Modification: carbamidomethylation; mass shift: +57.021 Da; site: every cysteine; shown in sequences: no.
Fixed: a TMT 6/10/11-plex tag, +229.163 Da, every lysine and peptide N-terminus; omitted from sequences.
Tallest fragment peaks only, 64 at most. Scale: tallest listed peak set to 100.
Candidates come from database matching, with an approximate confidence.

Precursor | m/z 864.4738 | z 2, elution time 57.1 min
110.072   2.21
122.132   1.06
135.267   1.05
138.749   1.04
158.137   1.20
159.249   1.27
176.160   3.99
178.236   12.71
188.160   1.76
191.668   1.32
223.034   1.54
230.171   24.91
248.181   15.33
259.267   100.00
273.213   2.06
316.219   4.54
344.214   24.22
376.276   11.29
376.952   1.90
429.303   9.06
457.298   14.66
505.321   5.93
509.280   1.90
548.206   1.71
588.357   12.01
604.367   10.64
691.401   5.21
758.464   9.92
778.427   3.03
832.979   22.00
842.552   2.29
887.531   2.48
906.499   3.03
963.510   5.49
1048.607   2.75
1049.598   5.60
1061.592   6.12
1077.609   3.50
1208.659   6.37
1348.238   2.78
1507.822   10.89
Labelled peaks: {"y1 +K": 376.28, "y2 +E": 505.32, "b1 +N": 344.21, "b2 +L": 457.30, "b3 +F": 604.37, "b4 +S": 691.40, "b5 +S": 778.43, "b6 +Q": 906.50, "b7 +G": 963.51, "y3-CH4SO": 588.36, "y5-CH4SO": 758.46, "a1": 316.22, "a2": 429.30, "intact tag": 230.17}
Top candidate: NLFSSQGIM[+15.9949]EK (confidence 99%)
Modifications: oxidation on M9
Molecular formula: C70[13C]8H128N16[15N]2O23S
Calculated mass: 1726.9330 Da
Precursor mass error: +0.1 ppm
Intensity explained: 40%
Bond coverage: 9 of 10
Protein match: Small ribosomal subunit protein bS16 (rpsP, P21474)
Protein positions: 72-82
Species: Bacillus subtilis
Measured neutral mass: 1726.933 Da
Stretches of unproven order: I8-M9

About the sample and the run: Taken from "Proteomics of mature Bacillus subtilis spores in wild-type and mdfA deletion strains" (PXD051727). The sample comes from Bacillus subtilis PY79. Conditions of this sample: strain: PY79; material: mature spores; extract: high pH reversed-phase peptide fraction; fraction: 8. The protein sample was treated with trypsin for digestion. Measured on Orbitrap Fusion.